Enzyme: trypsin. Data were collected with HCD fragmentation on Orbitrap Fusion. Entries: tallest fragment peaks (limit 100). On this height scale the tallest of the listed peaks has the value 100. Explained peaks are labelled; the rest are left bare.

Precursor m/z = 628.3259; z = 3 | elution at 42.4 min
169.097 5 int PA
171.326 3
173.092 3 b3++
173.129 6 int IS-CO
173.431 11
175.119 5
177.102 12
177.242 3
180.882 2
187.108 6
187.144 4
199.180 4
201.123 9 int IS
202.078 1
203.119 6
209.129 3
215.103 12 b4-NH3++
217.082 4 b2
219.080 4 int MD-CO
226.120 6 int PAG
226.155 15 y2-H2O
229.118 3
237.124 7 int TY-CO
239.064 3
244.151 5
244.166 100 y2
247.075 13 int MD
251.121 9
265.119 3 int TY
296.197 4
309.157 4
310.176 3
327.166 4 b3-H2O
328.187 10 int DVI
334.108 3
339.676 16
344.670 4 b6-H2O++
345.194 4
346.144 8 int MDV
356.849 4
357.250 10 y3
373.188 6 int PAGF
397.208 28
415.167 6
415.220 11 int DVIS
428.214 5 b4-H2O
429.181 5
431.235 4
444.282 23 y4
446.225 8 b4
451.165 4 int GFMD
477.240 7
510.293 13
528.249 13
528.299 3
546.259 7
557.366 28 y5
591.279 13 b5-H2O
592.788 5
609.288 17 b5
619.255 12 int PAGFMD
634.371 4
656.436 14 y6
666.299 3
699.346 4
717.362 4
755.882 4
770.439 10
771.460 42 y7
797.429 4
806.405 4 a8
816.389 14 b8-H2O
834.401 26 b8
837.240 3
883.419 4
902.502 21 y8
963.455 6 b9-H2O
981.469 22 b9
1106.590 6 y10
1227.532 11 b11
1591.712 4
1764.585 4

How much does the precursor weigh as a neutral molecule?
Using (m/z − 1.00728) × 3, the mass is 1881.956 Da.

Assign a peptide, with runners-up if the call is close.
TDKTYPAGFMDVISIPK, 0.99